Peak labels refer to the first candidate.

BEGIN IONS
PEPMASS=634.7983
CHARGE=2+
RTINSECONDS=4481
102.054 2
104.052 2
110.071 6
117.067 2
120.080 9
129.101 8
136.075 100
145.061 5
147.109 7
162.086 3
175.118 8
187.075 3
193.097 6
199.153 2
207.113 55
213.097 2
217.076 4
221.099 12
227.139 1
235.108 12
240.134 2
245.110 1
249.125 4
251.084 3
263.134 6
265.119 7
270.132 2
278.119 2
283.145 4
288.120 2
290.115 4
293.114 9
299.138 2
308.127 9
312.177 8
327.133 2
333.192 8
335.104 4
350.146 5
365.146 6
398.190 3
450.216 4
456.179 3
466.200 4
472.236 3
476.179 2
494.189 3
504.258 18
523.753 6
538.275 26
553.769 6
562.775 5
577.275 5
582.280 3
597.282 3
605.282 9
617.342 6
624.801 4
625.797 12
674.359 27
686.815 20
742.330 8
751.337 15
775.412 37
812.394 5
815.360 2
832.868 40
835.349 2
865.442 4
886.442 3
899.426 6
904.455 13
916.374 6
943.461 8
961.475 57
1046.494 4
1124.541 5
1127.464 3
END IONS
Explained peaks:
- 333.192: y2 +WK
- 504.258: y4 +GN
- 617.342: y5 +L
- 674.359: y6 +G
- 775.412: y7 +T
- 904.455: y8 +E
- 961.475: y9 +G
- 1124.541: y10 +Y
- 562.775: y10(2+)
- 145.061: b2 +SG
- 308.127: b3 +Y
- 365.146: b4 +G
- 494.189: b5 +E
- 129.101: y1-H2O
- 886.442: y8-H2O
- 943.461: y9-H2O
- 472.236: y9-H2O(2+)
- 553.769: y10-H2O(2+)
- 582.280: y11-H2O(2+)
- 290.115: b3-H2O
- 476.179: b5-H2O
- 117.067: a2
- 625.797: p-H2O(2+)
- 288.120: internal GET
- 102.054: imm(E)
- 136.075: imm(Y)
Suggested sequence: SGYGETGLGNWK (firm)
Formula: C56H81N15O19
Theoretical neutral mass: 1267.5833 Da
Precursor error: -1.0 ppm
Share of listed intensity explained: 49%
Backbone bonds with an ion: 8 of 11
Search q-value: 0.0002
Protein match: PRKCSH_1 domain-containing protein (HPBE_LOCUS2508, A0A183F8L5)
Position in protein: 72-83
Species: Heligmosomoides polygyrus
Neutral mass: 1267.582 Da
Residues the ladder does not order: S1-G2, G9-N10, W11-K12

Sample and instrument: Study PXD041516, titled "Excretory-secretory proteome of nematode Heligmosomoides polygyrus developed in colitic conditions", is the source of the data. The sample comes from Heligmosomoides polygyrus bakeri. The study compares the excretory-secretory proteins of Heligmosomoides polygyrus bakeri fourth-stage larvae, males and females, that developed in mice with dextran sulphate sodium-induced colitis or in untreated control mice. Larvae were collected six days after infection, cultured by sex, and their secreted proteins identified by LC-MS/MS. L4 larvae collected 6 days post infection, cultured in vitro by sex; excretory-secretory proteins trypsin digested; LC-MS/MS on LTQ Orbitrap Elite (HCD); Mascot search against NCBInr Nematoda. Sample details: material: excretory-secretory products; time: L4 stage (6 days post infection). The protease here was trypsin. Instrument = LTQ Orbitrap Elite.